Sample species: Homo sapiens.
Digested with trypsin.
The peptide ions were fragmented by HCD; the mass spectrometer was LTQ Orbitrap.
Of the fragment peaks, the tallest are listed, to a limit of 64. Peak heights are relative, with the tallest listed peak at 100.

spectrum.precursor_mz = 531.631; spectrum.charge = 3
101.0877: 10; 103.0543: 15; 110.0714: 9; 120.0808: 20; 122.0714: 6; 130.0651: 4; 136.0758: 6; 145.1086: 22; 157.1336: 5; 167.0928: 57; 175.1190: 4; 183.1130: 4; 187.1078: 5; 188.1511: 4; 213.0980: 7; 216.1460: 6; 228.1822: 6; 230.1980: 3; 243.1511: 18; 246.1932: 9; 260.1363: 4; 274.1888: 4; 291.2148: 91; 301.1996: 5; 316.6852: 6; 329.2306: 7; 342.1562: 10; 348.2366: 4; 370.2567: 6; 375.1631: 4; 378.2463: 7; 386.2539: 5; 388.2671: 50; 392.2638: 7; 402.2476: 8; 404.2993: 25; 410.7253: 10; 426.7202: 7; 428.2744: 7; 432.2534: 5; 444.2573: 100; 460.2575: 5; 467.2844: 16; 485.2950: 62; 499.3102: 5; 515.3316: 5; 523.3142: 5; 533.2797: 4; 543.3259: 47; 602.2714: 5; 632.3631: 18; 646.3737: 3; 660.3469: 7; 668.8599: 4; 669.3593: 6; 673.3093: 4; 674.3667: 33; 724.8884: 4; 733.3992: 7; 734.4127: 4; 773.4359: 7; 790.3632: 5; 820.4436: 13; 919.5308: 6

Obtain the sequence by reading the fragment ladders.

The neutral mass of the precursor (m/z 531.631, 3+) is 1591.871 Da.

Here is the y series, read from the C-terminus and starting from water plus a proton (19.018):
y1 291.2148: +272.1970 = K(+144.10)
y2 485.2950: +194.0802 = H(+57.02)
y3 632.3631: +147.0681 = F
y5 820.4436: +188.0805 = possibly G + M, or S + T
MH+ exceeds the last y ion by 772.43, corresponding to a gap (residues unknown)

b-ion ladder, read starting at the N-terminus, from a single proton (1.007):
b1 216.1460: +215.1387 = A with the terminal +144.10
b2 329.2306: +113.0846 = L/I
b3 444.2573: +115.0267 = D
b4 543.3259: +99.0686 = V
b5 674.3667: +131.0408 = M
b6 773.4359: +99.0692 = V

The steps fix [+144.1021]-ALDVMV[gap 188.0805]FH[+57.0215]K[+144.1021], where a mass stands for residues that they leave open. Each L may be isoleucine.

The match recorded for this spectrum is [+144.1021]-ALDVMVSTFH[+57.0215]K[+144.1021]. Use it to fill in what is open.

Gap 188.0805 -> ST (188.080)
The peptide's calculated mass is 1591.864 Da.

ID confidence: 0.90
Assigned peaks:
b3: 444.2573
y1: 291.2148
y2: 485.2950
b4: 543.3259
b5: 674.3667
cleaved tag: 145.1086
F immonium: 120.0808
y3: 632.3631
y2^2: 243.1511
y2-H2O: 467.2844
y5: 820.4436
y5^2: 410.7253
int. FH[+57.0215]: 342.1562
H immonium: 110.0714
b6: 773.4359
b2: 329.2306
b1: 216.1460
y3^2: 316.6852
y6^2: 460.2575
a4: 515.3316
int. VS: 187.1078
y1-NH3: 274.1888
a1: 188.1511
a5: 646.3737